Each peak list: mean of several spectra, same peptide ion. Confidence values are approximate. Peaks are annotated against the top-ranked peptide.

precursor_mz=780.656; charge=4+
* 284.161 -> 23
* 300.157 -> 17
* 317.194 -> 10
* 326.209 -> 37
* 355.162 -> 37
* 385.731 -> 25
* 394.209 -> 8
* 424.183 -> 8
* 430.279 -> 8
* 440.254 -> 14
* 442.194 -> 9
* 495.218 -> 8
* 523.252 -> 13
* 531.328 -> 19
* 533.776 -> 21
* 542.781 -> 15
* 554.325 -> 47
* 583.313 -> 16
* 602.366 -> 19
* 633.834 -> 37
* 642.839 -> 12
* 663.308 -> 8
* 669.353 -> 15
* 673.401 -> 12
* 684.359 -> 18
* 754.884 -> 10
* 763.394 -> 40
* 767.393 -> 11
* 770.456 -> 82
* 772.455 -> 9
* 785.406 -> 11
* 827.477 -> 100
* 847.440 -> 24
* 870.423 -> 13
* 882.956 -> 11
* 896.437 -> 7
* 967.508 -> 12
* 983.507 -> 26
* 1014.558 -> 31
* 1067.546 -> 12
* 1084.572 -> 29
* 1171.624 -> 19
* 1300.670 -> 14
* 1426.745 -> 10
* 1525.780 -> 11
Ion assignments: y3+ +AAR 317.194; y4+ +I 430.279; y5+ +T 531.328; y6+ +A 602.366; y7+ +A 673.401; y8+ +P 770.456; y8++ 385.731; y9+ +G 827.477; y12+ +SAW 1171.624; y13+ +E 1300.670; y15+ +PQ 1525.780; y15++ 763.394; y17++ +PA 847.440; y18++ +A 882.956; b3+ +AVE 300.157; b8+ 870.423; b9+ +I 983.507; b10++ +T 542.781; b12++ +VT 642.839; b14+ +AA 1426.745; y15-NH3++ 754.884; b10-H2O++ 533.776; b11-H2O++ 583.313; b12-H2O++ 633.834; b13-H2O++ 669.353; int PQE 355.162; int PAPQ 394.209; int PQES 442.194; int PAPQE 523.252; int PKEDTI 684.359
Ranked matches:
1. AVEPKEDTITVTAAPAPQESAWGPAATIAAR 99%
Formula: C137H219N37O46
Monoisotopic mass: 3118.5935 Da
Share of listed intensity explained: 71%
Backbone bonds with an ion: 17 of 30
Protein match: Ferrichrome outer membrane transporter/phage receptor (fhuA, P06971)
Organism: Escherichia coli

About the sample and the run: Sample source (organism): Escherichia coli. Fragmentation by HCD.